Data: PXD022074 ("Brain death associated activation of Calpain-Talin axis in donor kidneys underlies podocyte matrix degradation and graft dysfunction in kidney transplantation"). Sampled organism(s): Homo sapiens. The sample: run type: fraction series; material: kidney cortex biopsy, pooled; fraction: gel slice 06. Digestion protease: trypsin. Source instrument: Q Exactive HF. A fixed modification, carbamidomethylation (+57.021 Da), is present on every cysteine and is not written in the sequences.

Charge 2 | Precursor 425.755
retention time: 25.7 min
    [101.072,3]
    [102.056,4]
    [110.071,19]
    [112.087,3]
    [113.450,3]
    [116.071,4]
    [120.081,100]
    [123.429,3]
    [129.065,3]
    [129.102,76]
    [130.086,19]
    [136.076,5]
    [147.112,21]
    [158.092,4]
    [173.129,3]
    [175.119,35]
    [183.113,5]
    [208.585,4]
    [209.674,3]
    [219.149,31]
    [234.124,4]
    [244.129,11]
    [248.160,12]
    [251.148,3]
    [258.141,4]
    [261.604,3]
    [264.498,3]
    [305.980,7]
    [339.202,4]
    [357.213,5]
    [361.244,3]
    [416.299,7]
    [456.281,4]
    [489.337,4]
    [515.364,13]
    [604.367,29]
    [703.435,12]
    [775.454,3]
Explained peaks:
ion	m/z
Imm-F	120.08
y1-H2O	129.10
y1-NH3	130.09
y1	147.11
a2	219.15
int DK	244.13
y2	248.16
int DKI	357.21
y3	361.24
int VDKI	456.28
y4	489.34
y5	604.37
y6	703.44
Proposed peptides:
1. FVDKITK	0.99
Cleavages seen: 6 of 6
Source protein: Testis-expressed protein 2 (TEX2, Q8IWB9)
Protein positions: 990-996
Order not fixed by the main ion series: none